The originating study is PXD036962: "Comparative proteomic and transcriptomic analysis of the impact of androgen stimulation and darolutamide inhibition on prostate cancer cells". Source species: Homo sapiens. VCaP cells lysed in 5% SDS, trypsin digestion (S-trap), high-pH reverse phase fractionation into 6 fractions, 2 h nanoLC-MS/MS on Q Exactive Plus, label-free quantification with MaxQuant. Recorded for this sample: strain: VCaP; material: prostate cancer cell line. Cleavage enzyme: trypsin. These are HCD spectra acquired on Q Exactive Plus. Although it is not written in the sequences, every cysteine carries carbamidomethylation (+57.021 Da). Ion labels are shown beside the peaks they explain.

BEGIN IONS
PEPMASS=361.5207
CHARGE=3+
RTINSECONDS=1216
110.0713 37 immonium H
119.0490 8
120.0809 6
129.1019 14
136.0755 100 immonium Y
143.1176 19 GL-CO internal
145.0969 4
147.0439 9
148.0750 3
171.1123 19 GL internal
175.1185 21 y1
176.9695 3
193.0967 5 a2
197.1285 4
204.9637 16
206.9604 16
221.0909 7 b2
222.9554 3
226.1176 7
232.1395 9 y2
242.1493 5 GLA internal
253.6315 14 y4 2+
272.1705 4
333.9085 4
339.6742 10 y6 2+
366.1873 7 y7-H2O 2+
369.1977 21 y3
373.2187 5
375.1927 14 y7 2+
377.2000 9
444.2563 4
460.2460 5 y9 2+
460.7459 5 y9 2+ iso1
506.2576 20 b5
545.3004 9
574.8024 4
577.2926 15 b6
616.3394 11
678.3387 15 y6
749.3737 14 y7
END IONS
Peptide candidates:
- YGLATAHHGR 0.99
Chemical formula: C47H71N17O13
Theoretical neutral mass: 1081.5417 Da
Precursor mass error: -1.3 ppm
Matched intensity: 72%
Protein: Protein DOP1B (DOP1B, Q9Y3R5)
Organism: Homo sapiens
Measured neutral mass: 1081.540 Da
Order not fixed by the main ion series: none